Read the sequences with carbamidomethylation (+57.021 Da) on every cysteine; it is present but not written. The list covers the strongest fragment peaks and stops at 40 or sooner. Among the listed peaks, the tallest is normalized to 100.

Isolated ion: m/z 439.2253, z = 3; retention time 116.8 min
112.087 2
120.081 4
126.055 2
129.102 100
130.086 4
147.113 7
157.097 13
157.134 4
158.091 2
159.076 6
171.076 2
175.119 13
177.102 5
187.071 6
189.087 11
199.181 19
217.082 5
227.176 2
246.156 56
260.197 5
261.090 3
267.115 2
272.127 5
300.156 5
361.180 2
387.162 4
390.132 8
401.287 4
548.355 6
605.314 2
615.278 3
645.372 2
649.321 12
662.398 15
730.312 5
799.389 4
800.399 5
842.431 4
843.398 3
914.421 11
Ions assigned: {"a2": 129.102, "y2": 246.156, "int(LL-CO)": 199.181, "y1": 175.119, "b2": 157.097, "int(DA)": 187.071, "int(DA-CO)": 159.076, "y6-NH3": 730.312, "int(DAL)": 300.156, "b3": 272.127, "int(DDR)": 387.162, "b8": 799.389, "y7-NH3": 843.398, "y5-NH3": 615.278, "y1-NH3": 158.091, "int(LL)": 227.176, "immonium R-NH3": 112.087, "y3": 361.180}
Top candidate: GVDALLDDRDAR, probability 0.99
PTMs: none | Monoisotopic mass: 1314.6528 Da | Precursor mass error: +1.0 ppm | Bond coverage: 6 of 11 | From protein: Proline--tRNA ligase (proS, P56124) | Stretches of unproven order: G1-V2, A4-D8

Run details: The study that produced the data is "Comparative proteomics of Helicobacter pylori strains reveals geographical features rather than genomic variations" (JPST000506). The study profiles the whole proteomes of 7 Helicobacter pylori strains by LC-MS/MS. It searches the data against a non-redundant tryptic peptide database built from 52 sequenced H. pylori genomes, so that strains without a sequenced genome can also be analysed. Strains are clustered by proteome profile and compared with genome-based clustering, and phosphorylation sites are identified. The sample: organism: Helicobacter pylori. Proteins were subjected to digestion with trypsin.